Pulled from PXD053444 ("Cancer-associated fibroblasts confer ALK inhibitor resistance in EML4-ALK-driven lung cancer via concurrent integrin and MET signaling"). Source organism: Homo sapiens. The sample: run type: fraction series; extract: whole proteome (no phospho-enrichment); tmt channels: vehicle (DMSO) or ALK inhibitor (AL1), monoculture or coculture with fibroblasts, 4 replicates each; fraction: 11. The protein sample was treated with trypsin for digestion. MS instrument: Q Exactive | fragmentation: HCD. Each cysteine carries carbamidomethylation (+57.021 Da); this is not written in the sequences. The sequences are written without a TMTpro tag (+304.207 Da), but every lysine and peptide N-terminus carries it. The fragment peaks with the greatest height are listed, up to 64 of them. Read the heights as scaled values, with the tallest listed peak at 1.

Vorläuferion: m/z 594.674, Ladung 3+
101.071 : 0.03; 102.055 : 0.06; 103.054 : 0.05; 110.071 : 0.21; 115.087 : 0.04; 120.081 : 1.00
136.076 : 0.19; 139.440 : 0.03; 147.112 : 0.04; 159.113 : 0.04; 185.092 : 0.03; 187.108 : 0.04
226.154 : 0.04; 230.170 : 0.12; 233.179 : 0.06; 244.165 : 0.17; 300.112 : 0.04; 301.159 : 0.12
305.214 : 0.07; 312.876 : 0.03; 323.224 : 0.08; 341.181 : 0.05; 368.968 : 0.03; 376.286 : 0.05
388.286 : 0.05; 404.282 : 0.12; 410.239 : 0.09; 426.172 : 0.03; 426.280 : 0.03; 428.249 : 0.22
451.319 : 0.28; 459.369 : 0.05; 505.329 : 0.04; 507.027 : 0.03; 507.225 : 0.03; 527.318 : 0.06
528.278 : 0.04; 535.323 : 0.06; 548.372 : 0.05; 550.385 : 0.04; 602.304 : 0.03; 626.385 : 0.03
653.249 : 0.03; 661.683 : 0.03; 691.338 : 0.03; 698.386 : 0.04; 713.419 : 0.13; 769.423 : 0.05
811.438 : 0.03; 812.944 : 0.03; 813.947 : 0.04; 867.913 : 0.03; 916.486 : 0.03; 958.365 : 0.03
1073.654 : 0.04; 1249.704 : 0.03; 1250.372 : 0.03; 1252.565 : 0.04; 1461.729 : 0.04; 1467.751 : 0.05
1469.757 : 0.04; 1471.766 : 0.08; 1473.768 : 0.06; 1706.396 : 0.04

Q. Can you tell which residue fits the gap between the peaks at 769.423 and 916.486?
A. That is a gap of 147.063, so it matches phenylalanine (F) (residue mass 147.068).

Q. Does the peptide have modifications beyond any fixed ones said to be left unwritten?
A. No modifications to list.

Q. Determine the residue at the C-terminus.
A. Lysine, i.e. K.

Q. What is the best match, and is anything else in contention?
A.
1. VMYAFCRVK | 0.99

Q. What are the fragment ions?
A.
ion	m/z
Imm-F	120.08
Imm-Y	136.08
intact tag	305.21
a1	376.29
b1	404.28
y1	451.32
b2	535.32
y2	550.39
b3	698.39
b4	769.42
b5	916.49

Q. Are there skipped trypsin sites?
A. Cleavage did not occur after R7; the total is 1.

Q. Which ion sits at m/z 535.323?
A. For m/z 535.323, the assignment is b2: the first 2 residues (VM), charge 1+.

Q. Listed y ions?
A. y1 and y2.